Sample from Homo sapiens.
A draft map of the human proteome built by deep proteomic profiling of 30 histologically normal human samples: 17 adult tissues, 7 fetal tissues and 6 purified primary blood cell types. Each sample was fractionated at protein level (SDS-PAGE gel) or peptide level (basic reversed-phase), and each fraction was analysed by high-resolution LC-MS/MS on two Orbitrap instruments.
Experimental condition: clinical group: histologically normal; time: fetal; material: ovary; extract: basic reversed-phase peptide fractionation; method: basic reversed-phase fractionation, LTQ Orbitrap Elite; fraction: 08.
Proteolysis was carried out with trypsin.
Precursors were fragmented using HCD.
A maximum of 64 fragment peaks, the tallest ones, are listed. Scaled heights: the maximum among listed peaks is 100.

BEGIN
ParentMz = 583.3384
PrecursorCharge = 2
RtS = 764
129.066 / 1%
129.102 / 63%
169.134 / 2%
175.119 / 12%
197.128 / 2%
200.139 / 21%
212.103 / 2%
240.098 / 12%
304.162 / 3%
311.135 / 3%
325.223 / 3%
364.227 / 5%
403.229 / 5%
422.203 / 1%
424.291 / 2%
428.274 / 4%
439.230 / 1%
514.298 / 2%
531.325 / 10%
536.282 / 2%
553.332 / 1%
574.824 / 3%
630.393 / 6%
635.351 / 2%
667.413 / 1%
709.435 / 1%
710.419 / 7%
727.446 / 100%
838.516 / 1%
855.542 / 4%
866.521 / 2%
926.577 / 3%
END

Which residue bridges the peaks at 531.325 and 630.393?
It works out to 99.068, which fits valine (V) (residue mass 99.068).

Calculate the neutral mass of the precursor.
By the relation M = (m/z − 1.00728) × 2, M is 1164.662 Da.

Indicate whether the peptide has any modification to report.
Yep: cyclisation to pyroglutamate on the N-terminus.

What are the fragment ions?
{"y1 +R": 175.119, "y2 +E": 304.162, "y3 +V": 403.229, "y4 +K": 531.325, "y5 +V": 630.393, "y6 +P": 727.446, "y6^2": 364.227, "y7 +K": 855.542, "y7^2": 428.274, "y8 +A": 926.577, "b2 +[Gln->pyro-Glu]-QQ": 240.098, "b3 +A": 311.135, "b4 +K": 439.230, "b5 +P": 536.282, "b6 +V": 635.351, "y4-NH3": 514.298, "y6-H2O": 709.435, "y6-NH3": 710.419, "y7-NH3": 838.516, "b4-NH3": 422.203, "a2": 212.103, "precursor-NH3^2": 574.824, "internal PV-CO": 169.134, "internal PV": 197.128, "internal AK": 200.139, "internal KPV": 325.223, "internal PVKV": 424.291, "internal PVKVE": 553.332}

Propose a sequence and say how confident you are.
[Gln->pyro-Glu]-QQAKPVKVER
ID confidence: secure

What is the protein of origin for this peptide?
Hepatoma-derived growth factor-related protein 2 (HDGFL2, Q7Z4V5), residues 440 to 449.